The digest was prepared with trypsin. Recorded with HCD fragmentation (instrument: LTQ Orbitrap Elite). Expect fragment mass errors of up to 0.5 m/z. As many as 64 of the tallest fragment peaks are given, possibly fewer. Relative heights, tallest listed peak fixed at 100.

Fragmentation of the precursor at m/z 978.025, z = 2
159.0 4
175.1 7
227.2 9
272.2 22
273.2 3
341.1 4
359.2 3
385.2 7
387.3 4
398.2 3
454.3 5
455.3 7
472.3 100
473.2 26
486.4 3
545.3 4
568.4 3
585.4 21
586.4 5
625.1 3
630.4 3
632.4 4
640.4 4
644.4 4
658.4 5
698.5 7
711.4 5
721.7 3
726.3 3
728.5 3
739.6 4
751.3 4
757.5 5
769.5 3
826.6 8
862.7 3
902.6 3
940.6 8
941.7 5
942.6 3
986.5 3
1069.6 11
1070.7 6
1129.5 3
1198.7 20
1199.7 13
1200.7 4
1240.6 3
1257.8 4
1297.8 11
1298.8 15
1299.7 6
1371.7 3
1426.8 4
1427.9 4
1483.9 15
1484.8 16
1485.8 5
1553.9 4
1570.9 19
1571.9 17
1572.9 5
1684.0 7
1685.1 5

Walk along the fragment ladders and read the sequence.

The precursor ion (m/z 978.025, charge 2+) has a neutral mass of 1954.035 Da.

y-ion series, C-terminus onward, starting at 19.018 (water plus a proton):
y1 175.1: +156.1 = R
y ion 585.4: +410.3 = an unresolved gap
y ion 698.5: +113.1 = L/I
y ion 826.6: +128.1 = K/Q
y ion 940.6: +114.0 = N
y ion 1069.6: +129.0 = E
y ion 1198.7: +129.1 = E
y ion 1297.8: +99.1 = V
y ion 1426.8: +129.0 = E
y ion 1483.9: +57.1 = G
y ion 1570.9: +87.0 = S
y ion 1684.0: +113.1 = L/I
From the final y ion to the whole peptide (MH+): 271.0 = a gap that may be D + R (this step gives no order)

Start at 1.007 (a proton) and follow the b series from the N-terminus:
b2 159.0: +158.0 = a gap that may be A + S, or G + T (this step gives no order)
b3 272.2: +113.2 = L/I
b4 385.2: +113.0 = L/I
b ion 658.4: +273.2 = a gap that may be S + W (this step gives no order)
b ion 757.5: +99.1 = V
b ion 1129.5: +372.0 = perhaps W + W
b ion 1257.8: +128.3 = K/Q

Together the steps give [gap 158.0]LLSGEVEEN(K/Q)L[gap 410.3]R, with each open stretch written as its mass. Mass does not tell L from I, so L stands for either.

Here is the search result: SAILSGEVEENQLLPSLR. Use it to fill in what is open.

SA accounts for the 158.0 gap (calc. 158.069).
LPSL accounts for the 410.3 gap (calc. 410.253).
Total: 1954.037 Da calculated, 1954.035 Da from the precursor.

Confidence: secure
Ions assigned:
472.3,y4 or b5
272.2,b3
585.4,y5
1198.7,y10
1570.9,y14
1571.9,y14 isotope
1484.8,y13 isotope
1483.9,y13
1199.7,y10 isotope
1069.6,y9
1297.8,y11
826.6,y7
940.6,y8
175.1,y1
698.5,y6
385.2,b4
1684.0,y15
1070.7,y9 isotope
586.4,y5 isotope
1685.1,y15 isotope
941.7,y8 isotope
757.5,b8
658.4,b7
1427.9,y12 isotope
1426.8,y12
159.0,b2
1553.9,y14-NH3
1257.8,b12
640.4,b7-H2O
1240.6,b12-NH3
1129.5,b11
568.4,y5-NH3
630.4,a7